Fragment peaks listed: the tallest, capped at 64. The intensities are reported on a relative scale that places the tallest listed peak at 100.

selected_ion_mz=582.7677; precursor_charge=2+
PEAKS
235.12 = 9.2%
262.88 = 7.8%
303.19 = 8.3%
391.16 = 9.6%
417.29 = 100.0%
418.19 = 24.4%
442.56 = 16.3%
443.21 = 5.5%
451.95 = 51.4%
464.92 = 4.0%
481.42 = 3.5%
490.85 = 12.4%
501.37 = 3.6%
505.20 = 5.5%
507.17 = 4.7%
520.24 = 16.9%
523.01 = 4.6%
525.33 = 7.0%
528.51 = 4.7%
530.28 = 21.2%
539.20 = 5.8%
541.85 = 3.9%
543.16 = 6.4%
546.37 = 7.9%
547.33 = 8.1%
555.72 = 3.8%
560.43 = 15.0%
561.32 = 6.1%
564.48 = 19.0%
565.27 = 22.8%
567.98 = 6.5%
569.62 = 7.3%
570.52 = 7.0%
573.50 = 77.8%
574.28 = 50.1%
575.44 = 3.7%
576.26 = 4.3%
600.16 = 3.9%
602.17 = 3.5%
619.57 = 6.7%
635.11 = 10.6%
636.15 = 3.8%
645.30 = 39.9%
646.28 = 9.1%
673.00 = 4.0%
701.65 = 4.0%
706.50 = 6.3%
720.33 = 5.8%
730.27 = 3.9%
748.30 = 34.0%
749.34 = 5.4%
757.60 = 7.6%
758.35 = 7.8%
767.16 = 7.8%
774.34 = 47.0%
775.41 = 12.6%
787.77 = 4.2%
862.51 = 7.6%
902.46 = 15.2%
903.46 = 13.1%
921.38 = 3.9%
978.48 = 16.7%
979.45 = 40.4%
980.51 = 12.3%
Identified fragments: 235.12 a2+ | 303.19 y2+ | 391.16 b3+ | 417.29 y3+ | 418.19 y3+ 13C | 451.95 y7++ | 520.24 b4+ | 525.33 y8++ | 530.28 y4+ | 573.50 precursor-H2O++ | 635.11 b5+ | 636.15 b5+ 13C | 645.30 y5+ | 646.28 y5+ 13C | 720.33 a6+ | 730.27 b6-H2O+ | 748.30 b6+ | 749.34 b6+ 13C | 774.34 y6+ | 775.41 y6+ 13C | 902.46 y7+
Proposed sequence: DFQEDINQR - high, 99%
Modifications: none
Chemical formula: C48H73N15O19
Error: +0.1 ppm
Share of listed intensity explained: 56%
Residues the ladder does not order: Q8-R9

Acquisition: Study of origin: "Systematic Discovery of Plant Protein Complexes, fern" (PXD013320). The sample material stems from Ceratopteris richardii. Recorded for this sample: run type: fraction series; material: frond extract; extract: native extract, size exclusion chromatography. Enzyme: trypsin. Acquired on Orbitrap Fusion. Fragment m/z values are accurate only to about 0.5.